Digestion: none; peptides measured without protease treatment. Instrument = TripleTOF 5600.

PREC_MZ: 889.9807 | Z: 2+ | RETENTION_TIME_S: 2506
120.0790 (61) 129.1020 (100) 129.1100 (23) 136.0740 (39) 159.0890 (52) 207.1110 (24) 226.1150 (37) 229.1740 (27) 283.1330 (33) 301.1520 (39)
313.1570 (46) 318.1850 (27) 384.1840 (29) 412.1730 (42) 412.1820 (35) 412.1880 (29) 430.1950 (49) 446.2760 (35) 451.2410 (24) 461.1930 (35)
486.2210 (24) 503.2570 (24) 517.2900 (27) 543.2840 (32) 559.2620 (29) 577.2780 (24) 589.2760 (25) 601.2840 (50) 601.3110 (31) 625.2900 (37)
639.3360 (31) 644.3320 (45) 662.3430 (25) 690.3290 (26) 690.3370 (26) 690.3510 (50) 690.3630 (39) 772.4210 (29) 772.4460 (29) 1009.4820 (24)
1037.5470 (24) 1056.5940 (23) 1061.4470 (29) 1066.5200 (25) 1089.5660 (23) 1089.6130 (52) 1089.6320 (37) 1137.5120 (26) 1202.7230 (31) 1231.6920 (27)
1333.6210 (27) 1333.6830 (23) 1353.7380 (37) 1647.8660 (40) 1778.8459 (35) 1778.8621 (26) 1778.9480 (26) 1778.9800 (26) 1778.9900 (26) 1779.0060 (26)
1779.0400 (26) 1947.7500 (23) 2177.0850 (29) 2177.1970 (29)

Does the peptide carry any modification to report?
No modifications to list.

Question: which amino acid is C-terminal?
L/I (leucine or isoleucine).

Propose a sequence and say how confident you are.
GDKEFLPQSAFLKWL (prob. 99%)

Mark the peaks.
- y2, 318.1850
- y3, 446.2760
- y9, 1089.6130
- b3, 301.1520
- b4, 430.1950
- b6, 690.3510
- b12, 1333.6830
- b14, 1647.8660
- b4-H2O, 412.1820
- b5-H2O, 559.2620
- prec, 1778.9480
- internal PQS, 313.1570
- internal PQSA, 384.1840
- imm F, 120.0790
- imm W, 159.0890

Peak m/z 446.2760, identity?
m/z 446.2760 is assigned as y3, that is, the last 3 residues (KWL), charge 1+.

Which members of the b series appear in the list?
b3, b4, b6, b12 and b14.

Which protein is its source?
Lysosomal acid lipase/cholesteryl ester hydrolase (LIPA, P38571), residues 229 to 243.

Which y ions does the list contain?
y2, y3 and y9.